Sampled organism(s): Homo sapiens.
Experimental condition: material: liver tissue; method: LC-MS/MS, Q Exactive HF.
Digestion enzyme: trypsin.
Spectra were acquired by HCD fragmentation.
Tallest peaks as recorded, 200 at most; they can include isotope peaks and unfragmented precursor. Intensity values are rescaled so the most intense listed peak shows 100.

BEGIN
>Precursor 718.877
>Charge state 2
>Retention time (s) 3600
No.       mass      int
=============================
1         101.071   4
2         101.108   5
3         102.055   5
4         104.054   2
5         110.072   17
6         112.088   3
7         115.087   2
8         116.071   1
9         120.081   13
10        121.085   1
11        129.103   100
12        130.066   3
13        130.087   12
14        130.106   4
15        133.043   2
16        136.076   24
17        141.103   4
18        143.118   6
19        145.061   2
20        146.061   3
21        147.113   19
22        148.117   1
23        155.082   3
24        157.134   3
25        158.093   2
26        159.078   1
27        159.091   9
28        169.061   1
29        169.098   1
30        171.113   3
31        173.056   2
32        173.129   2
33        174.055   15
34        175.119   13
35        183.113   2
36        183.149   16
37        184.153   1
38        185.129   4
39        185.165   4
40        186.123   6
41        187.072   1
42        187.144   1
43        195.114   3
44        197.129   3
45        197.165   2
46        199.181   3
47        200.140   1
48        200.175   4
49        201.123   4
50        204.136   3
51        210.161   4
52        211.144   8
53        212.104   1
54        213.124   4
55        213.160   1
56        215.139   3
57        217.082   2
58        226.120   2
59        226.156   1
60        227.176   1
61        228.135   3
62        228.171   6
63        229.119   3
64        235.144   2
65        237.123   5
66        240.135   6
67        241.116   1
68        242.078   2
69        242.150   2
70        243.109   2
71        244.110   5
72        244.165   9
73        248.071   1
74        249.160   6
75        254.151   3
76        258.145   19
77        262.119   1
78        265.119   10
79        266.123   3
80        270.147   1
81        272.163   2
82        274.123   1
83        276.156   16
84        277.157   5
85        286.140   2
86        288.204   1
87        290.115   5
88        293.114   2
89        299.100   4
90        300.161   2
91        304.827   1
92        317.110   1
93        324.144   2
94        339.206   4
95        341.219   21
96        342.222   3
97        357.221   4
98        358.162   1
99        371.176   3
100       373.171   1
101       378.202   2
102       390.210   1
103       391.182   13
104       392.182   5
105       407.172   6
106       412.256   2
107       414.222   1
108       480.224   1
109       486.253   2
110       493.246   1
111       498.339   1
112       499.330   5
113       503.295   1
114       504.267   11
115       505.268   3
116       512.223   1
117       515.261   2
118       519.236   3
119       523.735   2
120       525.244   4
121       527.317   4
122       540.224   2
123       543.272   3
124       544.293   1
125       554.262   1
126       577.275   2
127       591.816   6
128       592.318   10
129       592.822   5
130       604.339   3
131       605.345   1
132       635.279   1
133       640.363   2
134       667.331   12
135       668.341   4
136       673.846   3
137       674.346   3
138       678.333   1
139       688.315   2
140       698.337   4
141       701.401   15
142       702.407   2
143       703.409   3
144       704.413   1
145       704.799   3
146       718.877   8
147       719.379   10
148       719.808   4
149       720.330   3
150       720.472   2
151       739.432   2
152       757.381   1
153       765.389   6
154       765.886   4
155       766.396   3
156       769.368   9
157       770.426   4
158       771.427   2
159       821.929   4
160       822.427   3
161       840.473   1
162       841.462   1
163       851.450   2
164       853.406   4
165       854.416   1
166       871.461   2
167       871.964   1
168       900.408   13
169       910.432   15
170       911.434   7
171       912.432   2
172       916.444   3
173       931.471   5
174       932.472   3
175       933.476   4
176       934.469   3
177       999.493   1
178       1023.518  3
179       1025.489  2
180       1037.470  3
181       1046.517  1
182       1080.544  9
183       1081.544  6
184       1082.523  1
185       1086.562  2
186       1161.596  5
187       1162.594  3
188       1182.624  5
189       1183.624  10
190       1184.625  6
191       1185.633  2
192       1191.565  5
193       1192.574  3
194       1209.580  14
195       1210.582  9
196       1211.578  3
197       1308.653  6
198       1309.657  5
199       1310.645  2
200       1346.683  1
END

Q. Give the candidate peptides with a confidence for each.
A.
#1 KVQ[+0.9840]GIGWYLDEK	very strong

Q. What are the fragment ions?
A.
mz,ion
147.113,y1 +K
276.156,y2 +E
391.182,y3 +D
504.267,y4 +L
667.331,y5 +Y
853.406,y6 +W
910.432,y7 +G
1023.518,y8 +I
1080.544,y9 +G
1209.580,y10 +Q[+0.9840]
1308.653,y11 +V
228.171,b2 +KV
527.317,b5 +Q[+0.9840]GI
770.426,b7 +GW
933.476,b8 +Y
1161.596,b10 +LD
129.103,y1-H2O
130.087,y1-NH3
258.145,y2-H2O
373.171,y3-H2O
486.253,y4-H2O
1191.565,y10-H2O
210.161,b2-H2O
211.144,b2-NH3
339.206,b3-H2O
101.108,a1
200.175,a2
718.877,precursor^2+
228.135,internal GIG
286.140,internal VQ[+0.9840]G
358.162,internal LDE
392.182,internal YLD
407.172,internal GWY
102.055,Imm-E
136.076,Imm-Y
159.091,Imm-W
130.106,y1-H2O M+1
148.117,y1 M+1
277.157,y2 M+1
505.268,y4 M+1
719.379,precursor^2+ M+1
771.427,b7 M+1
854.416,y6 M+1
911.434,y7 M+1
912.432,y7 M+2
1081.544,y9 M+1
1162.594,b10 M+1
1192.574,y10-H2O M+1
1210.582,y10 M+1
1211.578,y10 M+2
1309.657,y11 M+1
Probably co-isolated: DGSGLTYIYPGTSHVTLGGTR/3 at m/z 718.03, with b2 173.056, y1 175.119, b4 317.110, y4 390.210, y5 503.295, y6 604.339, y7 703.409, y8 840.473, y12 1182.624